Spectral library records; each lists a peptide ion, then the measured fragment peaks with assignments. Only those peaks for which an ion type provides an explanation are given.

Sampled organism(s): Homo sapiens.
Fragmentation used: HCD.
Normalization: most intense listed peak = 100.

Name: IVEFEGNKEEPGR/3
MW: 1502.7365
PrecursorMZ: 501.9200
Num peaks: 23
120.081 10 imm(F)
175.120 9 y1
185.166 90 a2
201.125 6 internal-VE-CO
213.161 31 b2
229.118 6 internal-VE
249.124 28 internal-EF-CO
259.110 5 internal-EF-H2O
277.121 5 internal-EF
329.195 44 y3
443.725 21 y8^2
458.238 18 y4
508.247 8 y9^2
581.779 56 y10^2
587.280 38 y5
637.300 35 y11-H2O^2
637.796 50 y11-NH3^2
646.303 100 y11^2
695.836 65 y12^2
715.370 10 y6
829.413 8 y7
886.440 30 y8
1015.491 10 y9
Confidence: secure

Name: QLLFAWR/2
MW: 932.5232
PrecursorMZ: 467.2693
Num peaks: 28
120.081 31 imm(F)
158.093 5 y1-NH3
159.091 7 imm(W)
175.119 30 y1
214.155 22 a2
224.139 42 b2-H2O
225.123 4 b2-NH3
230.130 1 internal-AW-CO
233.164 12 internal-LF-CO
242.149 7 b2
258.124 8 internal-AW
261.159 5 internal-LF
332.197 1 internal-LFA
337.223 10 b3-H2O
338.206 10 b3-NH3
344.172 12 y2-NH3
355.233 4 b3
361.198 24 y2
415.208 7 y3-NH3
432.235 61 y3
458.264 21 precursor-H2O^2
484.291 4 b4-H2O
555.329 4 b5-H2O
562.276 6 y4-NH3
579.304 87 y4
675.359 2 y5-NH3
692.387 100 y5
805.471 6 y6
Confidence: secure